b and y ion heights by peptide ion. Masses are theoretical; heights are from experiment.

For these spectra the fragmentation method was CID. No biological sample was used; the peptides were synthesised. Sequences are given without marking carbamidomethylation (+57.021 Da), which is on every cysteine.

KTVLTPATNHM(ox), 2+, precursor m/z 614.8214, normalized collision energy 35
<pre>
230.150 / 3 [b2]
303.112 / 5 [y2]
329.218 / 3 [b3]
343.650 / 3 [y6^2]
417.155 / 3 [y3]
442.302 / 9 [b4]
450.716 / 100 [y8^2]
500.250 / 3 [y9^2]
518.203 / 13 [y4]
532.298 / 26 [b10^2]
543.350 / 31 [b5]
550.774 / 19 [y10^2]
589.240 / 4 [y5]
686.293 / 53 [y6]
711.440 / 3 [b7]
787.340 / 21 [y7]
812.488 / 3 [b8]
900.424 / 14 [y8]
926.531 / 6 [b9]
999.493 / 13 [y9]
1063.589 / 9 [b10]
1100.541 / 17 [y10]
</pre>

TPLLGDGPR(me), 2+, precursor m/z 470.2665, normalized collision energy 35
<pre>
189.135 / 5 [y1]
199.108 / 13 [b2]
286.187 / 4 [y2]
312.192 / 29 [b3]
314.674 / 1 [y6^2]
343.209 / 25 [y3]
371.216 / 12 [y7^2]
419.743 / 36 [y8^2]
425.276 / 44 [b4]
458.236 / 9 [y4]
482.297 / 1 [b5]
515.257 / 100 [y5]
597.324 / 12 [b6]
628.341 / 37 [y6]
741.425 / 18 [y7]
751.398 / 3 [b8]
</pre>

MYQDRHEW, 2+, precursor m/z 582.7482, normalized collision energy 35
<pre>
205.097 / 4 [y1]
295.111 / 5 [b2]
334.140 / 2 [y2]
371.667 / 3 [y5^2]
416.182 / 17 [b6^2]
423.170 / 5 [b3]
435.696 / 11 [y6^2]
471.199 / 12 [y3]
480.703 / 100 [b7^2]
517.228 / 17 [y7^2]
538.197 / 15 [b4]
627.300 / 19 [y4]
694.298 / 8 [b5]
742.327 / 13 [y5]
831.357 / 29 [b6]
870.385 / 18 [y6]
960.399 / 11 [b7]
1033.449 / 5 [y7]
</pre>

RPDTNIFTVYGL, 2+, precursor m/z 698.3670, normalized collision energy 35
<pre>
254.161 / 5 [b2]
352.187 / 36 [y3]
369.188 / 4 [b3]
422.719 / 2 [b7^2]
451.255 / 10 [y4]
470.236 / 6 [b4]
473.243 / 11 [b8^2]
522.777 / 22 [b9^2]
552.303 / 32 [y5]
584.279 / 86 [b5]
604.309 / 96 [b10^2]
632.820 / 88 [b11^2]
812.455 / 2 [y7]
844.431 / 24 [b7]
926.498 / 11 [y8]
945.479 / 16 [b8]
1027.546 / 1 [y9]
1044.547 / 100 [b9]
1142.573 / 2 [y10]
1207.611 / 15 [b10]
1264.632 / 6 [b11]
</pre>

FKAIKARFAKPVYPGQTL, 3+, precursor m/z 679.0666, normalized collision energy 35
<pre>
233.150 / 6 [y2]
276.171 / 9 [b2]
347.208 / 3 [b3]
408.266 / 1 [b7^2]
460.292 / 4 [b4]
481.800 / 3 [b8^2]
515.282 / 57 [y5]
517.319 / 5 [b9^2]
581.366 / 18 [b10^2]
588.387 / 5 [b5]
610.837 / 3 [y11^2]
629.893 / 81 [b11^2]
659.424 / 5 [b6]
724.406 / 5 [y13^2]
760.959 / 94 [b13^2]
777.414 / 3 [y7]
788.454 / 5 [y14^2]
809.485 / 8 [b14^2]
815.525 / 13 [b7]
837.996 / 8 [b15^2]
844.996 / 12 [y15^2]
874.467 / 8 [y8]
880.515 / 94 [y16^2]
902.025 / 100 [b16^2]
944.562 / 10 [y17^2]
952.549 / 27 [b17^2]
962.593 / 5 [b8]
1033.630 / 4 [b9]
1161.725 / 1 [b10]
</pre>

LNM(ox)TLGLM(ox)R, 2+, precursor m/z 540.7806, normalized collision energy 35
<pre>
175.119 / 4 [y1]
228.134 / 14 [b2]
322.154 / 13 [y2]
375.170 / 11 [b3]
427.217 / 24 [y7^2]
435.238 / 12 [y3]
476.217 / 13 [b4]
484.239 / 26 [y8^2]
492.260 / 100 [y4]
589.301 / 29 [b5]
605.344 / 31 [y5]
646.323 / 3 [b6]
706.392 / 47 [y6]
759.407 / 5 [b7]
853.427 / 44 [y7]
906.442 / 5 [b8]
967.470 / 3 [y8]
</pre>